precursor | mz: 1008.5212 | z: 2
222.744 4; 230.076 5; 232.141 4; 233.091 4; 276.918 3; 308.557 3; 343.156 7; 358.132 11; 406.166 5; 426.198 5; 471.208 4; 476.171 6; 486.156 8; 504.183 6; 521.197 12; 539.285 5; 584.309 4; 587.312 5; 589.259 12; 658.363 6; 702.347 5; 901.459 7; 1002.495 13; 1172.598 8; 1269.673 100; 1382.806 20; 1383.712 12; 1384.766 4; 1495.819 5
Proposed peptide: YGANDILPGLTGWAQINGR
ID confidence: 0.90
Modifications: none | Molecular formula: C90H138N26O27 | Intensity explained: 56% | From protein: Capsular polysaccharide biosynthesis protein Cps4E (cps4E, A0A0H2UNI5) | Protein positions: 143-161 | Protein's organism: Streptococcus pneumoniae | Precursor neutral mass: 2015.028 Da | Stretches of unproven order: Y1-N4, P8-G9, T11-G12, A14-N17, G18-R19
Peaks accounted for:
- y12, 1269.67
- y9, 1002.50
- b5, 521.20
- b12, 1172.60
- b9, 901.46
- y6, 658.36
- b4, 406.17
- y14, 1495.82
- internal-ND, 230.08
- y2, 232.14

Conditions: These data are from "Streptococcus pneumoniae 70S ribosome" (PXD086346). Species sampled: Streptococcus pneumoniae TIGR4. Recorded for this sample: strain: TIGR4; material: purified 70S ribosome; genotype: wild type; extract: in-gel trypsin digest, three gel slices. Digestion: trypsin. Note that the instrument was Q Exactive HF.